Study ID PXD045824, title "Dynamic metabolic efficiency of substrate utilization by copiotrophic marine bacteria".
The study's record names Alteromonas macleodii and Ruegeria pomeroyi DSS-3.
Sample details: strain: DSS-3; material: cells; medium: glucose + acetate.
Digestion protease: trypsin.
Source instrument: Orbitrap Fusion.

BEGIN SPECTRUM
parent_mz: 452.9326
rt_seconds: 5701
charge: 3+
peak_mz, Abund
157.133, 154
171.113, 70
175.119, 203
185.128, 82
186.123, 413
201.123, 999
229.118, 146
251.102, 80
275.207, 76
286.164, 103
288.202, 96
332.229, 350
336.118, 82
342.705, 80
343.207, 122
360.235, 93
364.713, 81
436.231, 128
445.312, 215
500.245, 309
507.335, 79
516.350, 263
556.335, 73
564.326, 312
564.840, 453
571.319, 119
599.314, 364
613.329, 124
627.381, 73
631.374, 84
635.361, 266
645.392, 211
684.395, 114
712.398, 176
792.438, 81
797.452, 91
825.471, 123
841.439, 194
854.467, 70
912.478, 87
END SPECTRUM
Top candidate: DLDRVLEALGKK
ID confidence: very high, 99%
Modified residues: none
Theoretical neutral mass: 1355.7773 Da
Intensity explained: 66%
Organism: Ruegeria pomeroyi
Observed mass: 1355.776 Da
Stretches of unproven order: D1-L2, D3-R4
Assigned peaks: internal AL-CO = 157.13, internal LG = 171.11, internal AL = 185.13, internal GK = 186.12, a2 = 201.12, b2 = 229.12, y2 = 275.21, y3 = 332.23, y4 = 445.31, b4 = 500.25, y5 = 516.35, y10²⁺ = 564.84, a5 = 571.32, b5 = 599.31, y6-H2O = 627.38, y6 = 645.39, b6 = 712.40, b7 = 841.44, b8 = 912.48